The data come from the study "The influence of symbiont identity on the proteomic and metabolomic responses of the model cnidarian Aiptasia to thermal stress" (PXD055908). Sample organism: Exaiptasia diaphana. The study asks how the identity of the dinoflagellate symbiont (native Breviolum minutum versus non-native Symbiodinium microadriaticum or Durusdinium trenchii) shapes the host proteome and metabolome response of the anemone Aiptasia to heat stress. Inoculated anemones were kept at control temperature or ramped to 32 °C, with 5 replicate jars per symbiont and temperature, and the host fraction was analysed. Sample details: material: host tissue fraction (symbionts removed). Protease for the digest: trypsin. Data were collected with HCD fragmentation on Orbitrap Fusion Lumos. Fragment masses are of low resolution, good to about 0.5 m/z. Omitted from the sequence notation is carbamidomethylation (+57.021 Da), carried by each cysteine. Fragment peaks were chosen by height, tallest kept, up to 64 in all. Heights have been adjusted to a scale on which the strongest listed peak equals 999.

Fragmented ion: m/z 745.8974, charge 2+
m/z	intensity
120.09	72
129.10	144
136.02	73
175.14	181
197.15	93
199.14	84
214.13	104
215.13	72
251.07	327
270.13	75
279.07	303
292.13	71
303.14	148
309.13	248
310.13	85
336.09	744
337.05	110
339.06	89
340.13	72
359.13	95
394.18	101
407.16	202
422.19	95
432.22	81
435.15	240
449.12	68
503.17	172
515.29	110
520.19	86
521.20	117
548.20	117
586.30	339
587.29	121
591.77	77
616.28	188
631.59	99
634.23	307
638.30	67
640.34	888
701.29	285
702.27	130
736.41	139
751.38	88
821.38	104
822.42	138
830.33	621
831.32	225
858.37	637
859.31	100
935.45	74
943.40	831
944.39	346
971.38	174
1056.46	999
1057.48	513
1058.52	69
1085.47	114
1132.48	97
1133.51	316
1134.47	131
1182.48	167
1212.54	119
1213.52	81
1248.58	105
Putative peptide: DYGVLLEDAGVALR (confidence 0.99)
Intensity explained: 55%
Order taken from the database: D1-Y2, G10-V11, A12-L13
Fragment ions: 136.02 (Imm-Y), 175.14 (y1), 251.07 (a2), 270.13 (y2-18), 279.07 (b2), 336.09 (b3), 359.13 (y3), 407.16 (a4), 435.15 (b4), 515.29 (y5), 520.19 (a5), 548.20 (b5), 586.30 (y6), 587.29 (y6 iso1), 701.29 (y7), 702.27 (y7 iso1), 830.33 (y8), 831.32 (y8 iso1), 943.40 (y9), 944.39 (y9 iso1), 1056.46 (y10), 1057.48 (y10 iso1), 1132.48 (b11), 1212.54 (y12), 1213.52 (y12 iso1)